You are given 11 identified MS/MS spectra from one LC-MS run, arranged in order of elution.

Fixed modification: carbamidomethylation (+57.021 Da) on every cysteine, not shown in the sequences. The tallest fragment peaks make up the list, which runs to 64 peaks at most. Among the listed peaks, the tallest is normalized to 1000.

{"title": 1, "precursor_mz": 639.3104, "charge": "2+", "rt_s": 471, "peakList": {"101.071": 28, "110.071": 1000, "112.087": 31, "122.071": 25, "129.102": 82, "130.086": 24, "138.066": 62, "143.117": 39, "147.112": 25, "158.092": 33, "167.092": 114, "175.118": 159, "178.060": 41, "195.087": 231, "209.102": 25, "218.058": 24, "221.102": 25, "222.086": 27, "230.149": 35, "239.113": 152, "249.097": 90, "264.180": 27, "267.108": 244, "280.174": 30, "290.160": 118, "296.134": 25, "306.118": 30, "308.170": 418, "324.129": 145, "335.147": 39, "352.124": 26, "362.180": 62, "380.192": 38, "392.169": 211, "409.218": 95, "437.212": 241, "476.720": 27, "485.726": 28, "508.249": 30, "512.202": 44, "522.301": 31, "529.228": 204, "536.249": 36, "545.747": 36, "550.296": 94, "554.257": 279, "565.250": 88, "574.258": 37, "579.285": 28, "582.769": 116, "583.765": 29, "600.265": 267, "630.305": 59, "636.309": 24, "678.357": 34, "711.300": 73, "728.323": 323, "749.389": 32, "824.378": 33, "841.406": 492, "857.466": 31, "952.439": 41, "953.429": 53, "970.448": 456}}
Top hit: LGHELQAHGCR - secure, 99%
Chemical formula: C52H84N20O16S
Monoisotopic mass: 1276.6095 Da
Precursor error: -2.5 ppm
Residues whose order the peaks leave open: none
Assigned peaks:
imm Q 101.07
imm H 110.07
imm R-NH3 112.09
a2 143.12
y1-NH3 158.09
internal-GH-CO 167.09
y1 175.12
internal-GH 195.09
internal-AH 209.10
internal-GC 218.06
internal-HE-CO 239.11
internal-HE-H2O 249.10
internal-HE 267.11
a3 280.17
b3-H2O 290.16
internal-GHE-H2O 306.12
b3 308.17
internal-GHE 324.13
y2 335.15
internal-HEL-H2O 362.18
internal-HEL 380.19
y3 392.17
a4 409.22
b4 437.21
y8-H2O++ 476.72
y8++ 485.73
internal-HELQ 508.25
y4-NH3 512.20
a5 522.30
y4 529.23
y9-NH3++ 545.75
b5 550.30
y9++ 554.26
y10-NH3++ 574.26
y10++ 582.77
y5 600.27
parent-H2O++ 630.31
b6 678.36
y6-NH3 711.30
y6 728.32
b7 749.39
y7-NH3 824.38
y7 841.41
y8-H2O 952.44
y8-NH3 953.43
y8 970.45

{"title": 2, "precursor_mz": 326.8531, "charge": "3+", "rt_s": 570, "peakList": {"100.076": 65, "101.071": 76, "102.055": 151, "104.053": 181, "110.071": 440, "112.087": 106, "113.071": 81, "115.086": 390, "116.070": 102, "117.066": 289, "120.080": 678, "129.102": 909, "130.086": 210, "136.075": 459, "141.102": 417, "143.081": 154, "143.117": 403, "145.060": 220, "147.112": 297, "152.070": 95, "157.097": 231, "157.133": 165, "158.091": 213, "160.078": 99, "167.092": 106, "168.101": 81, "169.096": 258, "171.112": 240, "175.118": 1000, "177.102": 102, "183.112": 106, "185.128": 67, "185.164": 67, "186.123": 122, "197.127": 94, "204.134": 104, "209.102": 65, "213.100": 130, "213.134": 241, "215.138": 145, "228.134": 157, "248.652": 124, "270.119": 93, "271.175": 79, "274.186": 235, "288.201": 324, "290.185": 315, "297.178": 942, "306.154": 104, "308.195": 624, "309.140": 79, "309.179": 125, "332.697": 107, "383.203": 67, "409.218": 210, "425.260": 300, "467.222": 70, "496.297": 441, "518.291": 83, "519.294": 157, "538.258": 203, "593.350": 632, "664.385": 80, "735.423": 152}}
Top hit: SGVAAPAHIR - secure, 99%
Chemical formula: C42H71N15O12
Monoisotopic mass: 977.5407 Da
Precursor error: -3.3 ppm
Residues whose order the peaks leave open: S1-G2
Assigned peaks:
imm H 110.07
imm R-NH3 112.09
a2 117.07
b2 145.06
y1-NH3 158.09
y1 175.12
y3++ 213.13
internal-GVA 228.13
y4++ 248.65
y2-NH3 271.18
y2 288.20
y5++ 297.18
internal-PAH 306.15
y6++ 332.70
y3 425.26
y4 496.30
y5 593.35
y6 664.39
y7 735.42

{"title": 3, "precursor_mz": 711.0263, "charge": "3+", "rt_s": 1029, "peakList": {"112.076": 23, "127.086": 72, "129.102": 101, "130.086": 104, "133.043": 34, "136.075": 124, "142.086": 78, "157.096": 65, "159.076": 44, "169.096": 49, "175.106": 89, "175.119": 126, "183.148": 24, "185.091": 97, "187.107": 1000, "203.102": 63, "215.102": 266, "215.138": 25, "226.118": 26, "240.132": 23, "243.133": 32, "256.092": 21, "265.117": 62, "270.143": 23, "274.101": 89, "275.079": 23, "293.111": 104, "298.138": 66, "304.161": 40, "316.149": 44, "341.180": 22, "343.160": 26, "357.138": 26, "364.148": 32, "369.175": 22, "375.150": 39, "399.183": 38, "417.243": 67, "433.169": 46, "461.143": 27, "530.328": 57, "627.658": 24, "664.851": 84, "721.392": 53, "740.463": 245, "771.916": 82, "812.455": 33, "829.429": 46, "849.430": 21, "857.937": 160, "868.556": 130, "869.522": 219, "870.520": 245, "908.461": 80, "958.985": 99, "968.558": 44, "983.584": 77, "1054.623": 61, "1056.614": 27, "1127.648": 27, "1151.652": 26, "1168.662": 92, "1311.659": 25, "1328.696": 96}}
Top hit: DVTTGDTLCNADKPIILER - secure, 99%
Chemical formula: C89H151N25O33S
Monoisotopic mass: 2130.0627 Da
Precursor error: -2.6 ppm
Residues whose order the peaks leave open: D1-V2, P14-I15
Assigned peaks:
imm C(cam) 133.04
internal-TG 159.08
internal-TT-CO 175.11
y1 175.12
internal-TT-H2O 185.09
a2 187.11
internal-TT 203.10
b2 215.10
internal-TL 215.14
internal-LE 243.13
internal-TGD-H2O 256.09
internal-TGD 274.10
internal-CN 275.08
b3-H2O 298.14
y2 304.16
b3 316.15
internal-DKP 341.18
internal-TTGD 375.15
b4-H2O 399.18
y3 417.24
internal-CNAD 461.14
y4 530.33
y11++ 664.85
y12++ 721.39
y6 740.46
y13++ 771.92
y14++ 829.43
y15-NH3++ 849.43
y15++ 857.94
y7 868.56
y16++ 908.46
y17++ 958.99
y8 983.58
y9 1054.62
y10 1168.66
y11-NH3 1311.66
y11 1328.70

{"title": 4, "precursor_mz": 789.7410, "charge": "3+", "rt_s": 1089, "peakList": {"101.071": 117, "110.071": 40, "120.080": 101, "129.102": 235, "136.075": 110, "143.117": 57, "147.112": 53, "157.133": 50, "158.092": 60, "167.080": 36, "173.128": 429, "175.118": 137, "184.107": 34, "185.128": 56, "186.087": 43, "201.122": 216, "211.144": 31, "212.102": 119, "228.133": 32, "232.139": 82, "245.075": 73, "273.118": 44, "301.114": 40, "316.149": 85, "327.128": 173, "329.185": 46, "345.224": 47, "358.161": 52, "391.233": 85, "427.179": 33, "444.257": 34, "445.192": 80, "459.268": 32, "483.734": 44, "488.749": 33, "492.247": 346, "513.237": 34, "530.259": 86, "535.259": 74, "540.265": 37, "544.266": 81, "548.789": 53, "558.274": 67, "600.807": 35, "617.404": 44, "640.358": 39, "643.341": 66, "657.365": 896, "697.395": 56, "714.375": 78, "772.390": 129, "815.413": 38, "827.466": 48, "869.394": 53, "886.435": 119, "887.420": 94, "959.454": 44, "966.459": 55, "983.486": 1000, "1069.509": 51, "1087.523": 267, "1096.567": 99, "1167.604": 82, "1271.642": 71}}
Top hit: SLDELKEGSQIALPNDPTNLGR - secure, 99%
Chemical formula: C100H167N29O37
Monoisotopic mass: 2366.2078 Da
Precursor error: -2.8 ppm
Residues whose order the peaks leave open: S1-L2, K6-E7, G8-Q10, P17-T18
Assigned peaks:
imm Q 101.07
internal-IA-CO 157.13
y1-NH3 158.09
a2 173.13
y1 175.12
internal-PN-CO 184.11
internal-IA 185.13
b2 201.12
internal-LP 211.14
internal-PN 212.10
internal-NL 228.13
y2 232.14
internal-DE 245.08
internal-GSQ 273.12
b3 316.15
internal-PND 327.13
y6++ 329.19
y3 345.22
internal-LDE 358.16
b4-H2O 427.18
b4 445.19
y4 459.27
y9-NH3++ 483.73
y9++ 492.25
b10-H2O++ 535.26
b5-H2O 540.27
b10++ 544.27
y10++ 548.79
b5 558.27
b11++ 600.81
y6 657.37
y7 772.39
b7 815.41
y8 886.44
y9-NH3 966.46
y9 983.49
b10-H2O 1069.51
b10 1087.52
y10 1096.57
y11 1167.60
b12 1271.64

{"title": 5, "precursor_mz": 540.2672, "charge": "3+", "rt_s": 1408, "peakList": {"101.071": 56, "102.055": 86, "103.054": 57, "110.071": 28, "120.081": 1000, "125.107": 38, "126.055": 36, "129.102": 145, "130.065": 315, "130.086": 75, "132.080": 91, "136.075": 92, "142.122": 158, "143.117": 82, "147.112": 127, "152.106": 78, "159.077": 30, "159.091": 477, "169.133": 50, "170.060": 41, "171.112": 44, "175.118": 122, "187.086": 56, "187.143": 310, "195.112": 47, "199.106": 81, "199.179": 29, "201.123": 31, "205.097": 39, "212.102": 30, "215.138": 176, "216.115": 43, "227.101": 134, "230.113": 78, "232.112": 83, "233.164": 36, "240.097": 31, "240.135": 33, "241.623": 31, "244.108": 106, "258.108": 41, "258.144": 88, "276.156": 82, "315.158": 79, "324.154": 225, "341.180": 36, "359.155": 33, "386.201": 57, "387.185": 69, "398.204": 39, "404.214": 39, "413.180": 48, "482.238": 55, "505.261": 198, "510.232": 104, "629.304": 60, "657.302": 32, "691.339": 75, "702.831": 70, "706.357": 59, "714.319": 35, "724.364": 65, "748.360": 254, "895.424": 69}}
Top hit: LTPPEWFGWTQEK - secure, 99%
Chemical formula: C78H107N17O21
Monoisotopic mass: 1617.7827 Da
Precursor error: -1.8 ppm
Residues whose order the peaks leave open: L1-T2, P3-W6
Assigned peaks:
imm Q 101.07
imm E 102.06
imm F 120.08
y1-H2O 129.10
y1-NH3 130.09
y1 147.11
imm W 159.09
internal-TP-CO 171.11
a2 187.14
internal-PP 195.11
internal-TP 199.11
internal-FG 205.10
internal-TQ-H2O 212.10
b2 215.14
internal-GW-CO 216.12
internal-PE 227.10
internal-TQ 230.11
internal-QE-H2O 240.10
internal-GW 244.11
internal-QE 258.11
y2-H2O 258.14
y2 276.16
internal-PPE 324.15
internal-TQE 359.16
y3-H2O 386.20
y3-NH3 387.19
y3 404.21
internal-PEW 413.18
y4 505.26
internal-PPEW 510.23
internal-PPEWF 657.30
y5 691.34
y11++ 702.83
b6-H2O 706.36
internal-PPEWFG 714.32
b6 724.36
y6 748.36
y7 895.42

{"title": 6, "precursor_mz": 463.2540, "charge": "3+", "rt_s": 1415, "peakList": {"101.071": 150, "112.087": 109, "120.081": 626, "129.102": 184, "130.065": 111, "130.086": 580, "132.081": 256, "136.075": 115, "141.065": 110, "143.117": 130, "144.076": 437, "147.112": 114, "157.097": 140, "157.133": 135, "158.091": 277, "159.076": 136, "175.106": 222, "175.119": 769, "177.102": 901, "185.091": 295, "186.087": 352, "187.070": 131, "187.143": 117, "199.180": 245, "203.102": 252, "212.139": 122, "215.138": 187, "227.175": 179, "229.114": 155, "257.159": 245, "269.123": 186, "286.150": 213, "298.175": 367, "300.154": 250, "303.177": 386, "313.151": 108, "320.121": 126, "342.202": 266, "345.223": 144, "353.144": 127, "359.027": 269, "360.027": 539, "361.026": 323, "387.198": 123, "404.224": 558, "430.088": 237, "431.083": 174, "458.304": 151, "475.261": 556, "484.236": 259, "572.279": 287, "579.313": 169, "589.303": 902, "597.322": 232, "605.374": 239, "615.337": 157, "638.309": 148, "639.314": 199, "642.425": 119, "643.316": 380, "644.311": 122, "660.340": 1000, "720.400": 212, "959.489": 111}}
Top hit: TTLLDAIANATQR - secure, 99%
Chemical formula: C58H102N18O21
Monoisotopic mass: 1386.7467 Da
Precursor error: -4.7 ppm
Residues whose order the peaks leave open: D5-A6
Assigned peaks:
imm Q 101.07
imm R-NH3 112.09
y1-NH3 158.09
internal-DA-CO 159.08
a2 175.11
y1 175.12
b2-H2O 185.09
internal-AN 186.09
internal-DA 187.07
internal-TL-CO 187.14
internal-LL-CO 199.18
b2 203.10
internal-TL 215.14
internal-LL 227.18
y2-NH3 286.15
b3-H2O 298.18
internal-LDA 300.15
y2 303.18
internal-LLD 342.20
y3-NH3 387.20
y3 404.22
y4 475.26
y5-NH3 572.28
y5 589.30
b6-H2O 597.32
b6 615.34
y6-NH3 643.32
y6 660.34
y9 959.49

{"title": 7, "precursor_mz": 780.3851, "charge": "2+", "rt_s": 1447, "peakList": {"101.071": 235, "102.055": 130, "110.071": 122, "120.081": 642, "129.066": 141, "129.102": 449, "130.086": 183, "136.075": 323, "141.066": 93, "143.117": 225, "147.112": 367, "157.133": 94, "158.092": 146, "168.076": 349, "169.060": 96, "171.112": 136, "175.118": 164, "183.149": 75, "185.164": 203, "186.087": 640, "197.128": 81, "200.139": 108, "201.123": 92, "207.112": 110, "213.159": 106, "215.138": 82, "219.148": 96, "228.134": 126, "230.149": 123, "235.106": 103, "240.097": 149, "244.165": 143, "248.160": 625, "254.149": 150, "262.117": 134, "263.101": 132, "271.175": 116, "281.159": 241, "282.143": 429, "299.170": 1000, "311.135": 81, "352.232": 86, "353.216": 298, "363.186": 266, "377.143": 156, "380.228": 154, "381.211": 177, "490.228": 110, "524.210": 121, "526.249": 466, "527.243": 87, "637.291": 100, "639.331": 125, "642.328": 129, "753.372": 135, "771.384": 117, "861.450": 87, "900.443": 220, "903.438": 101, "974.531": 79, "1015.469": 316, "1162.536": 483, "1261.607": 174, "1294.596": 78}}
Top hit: QGLVFDFNIYDTK - probable, 90%
Chemical formula: C73H106N16O22
Monoisotopic mass: 1558.7668 Da
Precursor error: -7.1 ppm
Residues whose order the peaks leave open: Q1-G2
Assigned peaks:
a1 101.07
imm F 120.08
y1-H2O 129.10
y1-NH3 130.09
imm Y 136.08
internal-GL-CO 143.12
y1 147.11
a2 158.09
b2-H2O 168.08
b2-NH3 169.06
internal-GL 171.11
internal-LV-CO 185.16
b2 186.09
internal-NI-CO 200.14
internal-LV 213.16
internal-NI 228.13
y2-H2O 230.15
internal-FD-CO 235.11
y2 248.16
internal-FN 262.12
internal-FD 263.10
a3 271.18
b3-H2O 281.16
b3-NH3 282.14
b3 299.17
y3 363.19
internal-DFN 377.14
b4-H2O 380.23
b4-NH3 381.21
internal-DFNI 490.23
internal-FDFN 524.21
y4 526.25
y5 639.33
b6-H2O 642.33
y6 753.37
parent-H2O++ 771.38
y7 900.44
b8-H2O 903.44
y8 1015.47
y9 1162.54
y10 1261.61
b11-H2O 1294.60

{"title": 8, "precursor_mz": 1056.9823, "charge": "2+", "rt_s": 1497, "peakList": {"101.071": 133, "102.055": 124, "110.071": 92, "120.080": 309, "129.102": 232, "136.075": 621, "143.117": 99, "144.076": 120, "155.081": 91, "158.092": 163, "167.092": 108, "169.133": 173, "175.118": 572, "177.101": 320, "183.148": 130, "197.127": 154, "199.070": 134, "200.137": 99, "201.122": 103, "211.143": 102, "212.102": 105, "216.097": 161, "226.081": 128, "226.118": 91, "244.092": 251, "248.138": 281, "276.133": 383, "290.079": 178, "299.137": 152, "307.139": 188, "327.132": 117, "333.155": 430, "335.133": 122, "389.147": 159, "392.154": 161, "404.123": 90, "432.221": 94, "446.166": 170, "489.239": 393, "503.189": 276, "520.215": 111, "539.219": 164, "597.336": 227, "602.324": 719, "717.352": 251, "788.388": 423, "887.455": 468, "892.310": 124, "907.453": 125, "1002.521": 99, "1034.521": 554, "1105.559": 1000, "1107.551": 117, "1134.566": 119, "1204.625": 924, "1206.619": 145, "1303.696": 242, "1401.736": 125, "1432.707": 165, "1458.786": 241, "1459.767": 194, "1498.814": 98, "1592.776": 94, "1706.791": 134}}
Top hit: ENYGGCEVVAFVADIGQER - secure, 99%
Chemical formula: C90H137N25O32S
Monoisotopic mass: 2111.9582 Da
Precursor error: -3.9 ppm
Residues whose order the peaks leave open: E1-N2, Y3-G5, C6-E7, Q17-E18
Assigned peaks:
imm Q 101.07
a1 102.06
imm F 120.08
imm Y 136.08
y1-NH3 158.09
y1 175.12
a2 216.10
b2-H2O 226.08
b2 244.09
internal-CE 290.08
internal-NYG 335.13
b3-H2O 389.15
internal-NYGG 392.15
internal-GGCE 404.12
y3 432.22
b4-H2O 446.17
y4 489.24
b5-H2O 503.19
y5 602.32
y6 717.35
y7 788.39
y8 887.46
b8-NH3 892.31
y9 1034.52
y10 1105.56
y11 1204.63
y12 1303.70
y14 1592.78

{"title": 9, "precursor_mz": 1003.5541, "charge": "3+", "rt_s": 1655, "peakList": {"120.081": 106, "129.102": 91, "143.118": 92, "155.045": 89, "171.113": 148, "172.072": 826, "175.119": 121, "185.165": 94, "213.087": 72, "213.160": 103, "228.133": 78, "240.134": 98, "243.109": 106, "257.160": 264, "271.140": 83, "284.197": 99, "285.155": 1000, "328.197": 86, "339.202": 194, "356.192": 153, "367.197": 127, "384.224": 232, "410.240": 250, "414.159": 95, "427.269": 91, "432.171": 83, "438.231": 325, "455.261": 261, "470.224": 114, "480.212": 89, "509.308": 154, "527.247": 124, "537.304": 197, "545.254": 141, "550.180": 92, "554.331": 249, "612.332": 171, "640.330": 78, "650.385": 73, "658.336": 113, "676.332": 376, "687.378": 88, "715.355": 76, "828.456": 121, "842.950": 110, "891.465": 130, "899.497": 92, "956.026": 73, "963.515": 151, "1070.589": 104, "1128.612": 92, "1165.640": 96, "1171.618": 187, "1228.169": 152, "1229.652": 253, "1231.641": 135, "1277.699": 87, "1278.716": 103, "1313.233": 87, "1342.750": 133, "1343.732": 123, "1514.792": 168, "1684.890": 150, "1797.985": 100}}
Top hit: GNLVAVISDGTAILGLGDLGPLASKPVM(ox)EGK - probable, 90%
Chemical formula: C132H226N34O43S
Monoisotopic mass: 3007.6264 Da
Precursor error: +4.7 ppm
Residues whose order the peaks leave open: G1-N2, S8-D9, G10-A12, G15-L16, G17-D18, G20-A23, S24-K25, P26-V27, M28-K31
Assigned peaks:
y1-H2O 129.10
internal-VA-CO 143.12
b2-NH3 155.05
internal-VA 171.11
b2 172.07
internal-LV-CO 185.17
internal-LV 213.16
internal-NL 228.13
a3 257.16
internal-LVA 284.20
b3 285.16
internal-GPLA 339.20
b4-NH3 367.20
b4 384.22
a5 427.27
b5-NH3 438.23
b5 455.26
y4 480.21
b6-NH3 537.30
b6 554.33
y6-CH4SO 612.33
b7-NH3 650.39
y6 676.33
y17++ 842.95
y8 891.47
y18++ 899.50
y19++ 956.03
y22++ 1070.59
y24++ 1171.62
y25++ 1228.17
y12 1229.65
y26++ 1277.70
y13 1342.75
y15 1514.79
y17 1684.89
y18 1797.99

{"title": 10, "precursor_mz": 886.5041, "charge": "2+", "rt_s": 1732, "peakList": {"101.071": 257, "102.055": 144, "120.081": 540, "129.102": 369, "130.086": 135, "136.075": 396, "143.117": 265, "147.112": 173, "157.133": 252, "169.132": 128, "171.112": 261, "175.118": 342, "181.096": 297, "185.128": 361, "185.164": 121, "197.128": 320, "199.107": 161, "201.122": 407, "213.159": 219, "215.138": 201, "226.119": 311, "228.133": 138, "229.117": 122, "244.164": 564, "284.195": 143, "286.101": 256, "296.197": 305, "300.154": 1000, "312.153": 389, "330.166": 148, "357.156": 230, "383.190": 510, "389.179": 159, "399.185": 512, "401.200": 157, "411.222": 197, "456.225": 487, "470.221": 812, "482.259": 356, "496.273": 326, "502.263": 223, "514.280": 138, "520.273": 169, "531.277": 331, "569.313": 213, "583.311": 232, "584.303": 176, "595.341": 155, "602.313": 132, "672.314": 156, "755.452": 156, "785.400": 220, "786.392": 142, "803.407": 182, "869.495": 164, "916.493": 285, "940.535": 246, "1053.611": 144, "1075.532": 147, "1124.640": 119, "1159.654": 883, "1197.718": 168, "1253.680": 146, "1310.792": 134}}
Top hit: LADLTVPQMVLSFIPK - probable, 85%
Chemical formula: C83H138N18O22S
Monoisotopic mass: 1770.9954 Da
Precursor error: -1.0 ppm
Residues whose order the peaks leave open: L1-A2, L4-T5, P7-I14
Assigned peaks:
imm Q 101.07
imm F 120.08
y1-H2O 129.10
y1-NH3 130.09
y1 147.11
a2 157.13
b2 185.13
y2 244.16
b3 300.15
internal-DLT-H2O 312.15
internal-DLT 330.17
internal-PQM 357.16
internal-ADLT 401.20
internal-VPQM 456.23
b5-H2O 496.27
b5 514.28
internal-PQMVL 569.31
b6-H2O 595.34
y10 1159.65

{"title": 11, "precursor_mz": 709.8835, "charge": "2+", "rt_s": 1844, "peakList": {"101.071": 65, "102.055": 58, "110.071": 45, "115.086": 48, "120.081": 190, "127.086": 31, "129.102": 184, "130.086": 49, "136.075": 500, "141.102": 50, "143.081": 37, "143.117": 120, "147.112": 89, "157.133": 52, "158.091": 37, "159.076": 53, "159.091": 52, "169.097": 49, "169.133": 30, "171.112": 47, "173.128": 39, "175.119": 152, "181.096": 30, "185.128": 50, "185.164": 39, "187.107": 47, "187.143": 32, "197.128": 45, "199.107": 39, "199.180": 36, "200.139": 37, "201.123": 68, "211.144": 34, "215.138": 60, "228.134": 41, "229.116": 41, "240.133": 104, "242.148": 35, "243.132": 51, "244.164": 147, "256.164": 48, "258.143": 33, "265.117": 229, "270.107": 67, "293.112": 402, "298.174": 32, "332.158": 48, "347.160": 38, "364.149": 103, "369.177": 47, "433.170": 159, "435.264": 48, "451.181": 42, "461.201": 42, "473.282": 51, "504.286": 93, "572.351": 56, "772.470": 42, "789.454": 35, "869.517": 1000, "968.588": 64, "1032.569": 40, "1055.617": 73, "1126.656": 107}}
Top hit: YEASVPTVVGAVAR - secure, 99%
Chemical formula: C63H103N17O20
Monoisotopic mass: 1417.7565 Da
Precursor error: -2.9 ppm
Residues whose order the peaks leave open: Y1-E2, T7-V8, G10-A13
Assigned peaks:
imm E 102.06
imm Y 136.08
internal-AV-CO 143.12
y1-NH3 158.09
internal-AS 159.08
internal-SV-H2O 169.10
internal-VP-CO 169.13
internal-AV 171.11
internal-TV-CO 173.13
y1 175.12
internal-PT-H2O 181.10
internal-SV 187.11
internal-VP 197.13
internal-PT 199.11
internal-TV 201.12
internal-VGA 228.13
internal-ASV-H2O 240.13
internal-AVA 242.15
internal-VVG 256.16
internal-ASV 258.14
a2 265.12
b2 293.11
internal-VPT 298.17
b3 364.15
b4-H2O 433.17
y9++ 435.26
b4 451.18
y5 473.28
y6 572.35
y8 772.47
y9 869.52
y10 968.59
y11 1055.62
y12 1126.66

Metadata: Proteins were subjected to digestion with trypsin. Acquisition details: instrument Q Exactive HF, fragmentation HCD.